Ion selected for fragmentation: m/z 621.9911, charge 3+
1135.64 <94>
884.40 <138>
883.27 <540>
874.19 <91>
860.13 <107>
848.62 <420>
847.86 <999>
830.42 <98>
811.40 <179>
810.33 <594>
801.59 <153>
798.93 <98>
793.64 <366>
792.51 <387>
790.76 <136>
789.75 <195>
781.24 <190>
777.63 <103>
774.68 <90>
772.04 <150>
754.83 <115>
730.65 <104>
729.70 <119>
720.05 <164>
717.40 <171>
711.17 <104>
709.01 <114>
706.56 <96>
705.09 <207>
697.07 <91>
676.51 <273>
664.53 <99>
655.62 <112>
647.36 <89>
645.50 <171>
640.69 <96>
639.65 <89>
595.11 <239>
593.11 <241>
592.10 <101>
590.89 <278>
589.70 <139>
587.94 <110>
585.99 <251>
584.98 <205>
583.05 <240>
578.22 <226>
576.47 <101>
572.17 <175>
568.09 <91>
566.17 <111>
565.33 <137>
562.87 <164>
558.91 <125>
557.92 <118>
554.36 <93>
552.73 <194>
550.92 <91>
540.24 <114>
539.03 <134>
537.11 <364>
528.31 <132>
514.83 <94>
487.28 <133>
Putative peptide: VADAVHAQPDMELIGVAK (confident)
Mass error: -2.4 ppm
Bonds covered: 6 of 17
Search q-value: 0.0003
Order not shown by the fragments: D3-V5, H6-Q8, P9-M11, E12-L13, I14-K18
Interpreted peaks: 487.28 -> y5; 537.11 -> y10^2+; 705.09 -> y13^2+; 847.86 -> y16^2+; 883.27 -> y17^2+; 792.51 -> b8; 1135.64 -> b11

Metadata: The sample material stems from Haloferax volcanii. Recorded for this sample: material: cytoplasmic extract, nickel affinity eluate; extract: His6-tag co-affinity isolation, tryptic digest. Digested with trypsin. Mass spectrometer LTQ Orbitrap Velos, fragmentation CID. Fragment tolerance: 0.5 m/z.